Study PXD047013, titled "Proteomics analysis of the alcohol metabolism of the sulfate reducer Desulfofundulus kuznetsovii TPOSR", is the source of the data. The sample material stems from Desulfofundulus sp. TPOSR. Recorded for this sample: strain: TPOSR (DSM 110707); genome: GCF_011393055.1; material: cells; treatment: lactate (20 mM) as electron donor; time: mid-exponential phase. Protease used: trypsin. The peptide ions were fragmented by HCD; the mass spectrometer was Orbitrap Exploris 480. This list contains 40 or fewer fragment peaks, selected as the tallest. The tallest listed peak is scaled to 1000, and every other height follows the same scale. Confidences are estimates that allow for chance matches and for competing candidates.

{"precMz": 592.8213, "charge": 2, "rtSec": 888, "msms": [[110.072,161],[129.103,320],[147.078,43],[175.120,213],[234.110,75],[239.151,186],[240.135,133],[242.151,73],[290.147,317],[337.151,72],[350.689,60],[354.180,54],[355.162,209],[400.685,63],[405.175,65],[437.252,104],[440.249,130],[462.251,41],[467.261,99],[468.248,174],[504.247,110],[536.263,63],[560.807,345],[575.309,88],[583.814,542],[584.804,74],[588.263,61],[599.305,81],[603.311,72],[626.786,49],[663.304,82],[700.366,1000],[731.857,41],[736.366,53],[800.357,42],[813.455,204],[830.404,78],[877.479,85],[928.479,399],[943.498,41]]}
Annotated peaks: 175.12 [y1 +R] | 290.15 [y2 +D] | 405.18 [y3 +D] | 504.25 [y4 +V] | 603.31 [y5 +V] | 700.37 [y6 +P] | 350.69 [y6^2] | 813.46 [y7 +L] | 928.48 [y8 +D] | 239.15 [b2-18] | 240.14 [b2-17] | 354.18 [b3-18] | 355.16 [b3-17] | 467.26 [b4-18] | 468.25 [b4-17] | 877.48 [b8-18] | 583.81 [p-18^2]
Proposed sequence: QKDLPVVDDR 0.99
Modifications: none; Formula: C50H85N15O18; Calculated mass: 1183.6197 Da; Mass error: +7.0 ppm; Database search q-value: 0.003; Source protein: Succinate--CoA ligase [ADP-forming] subunit beta (sucC, A0A1M6BK30); Location: 214-223; Measured neutral mass: 1183.628 Da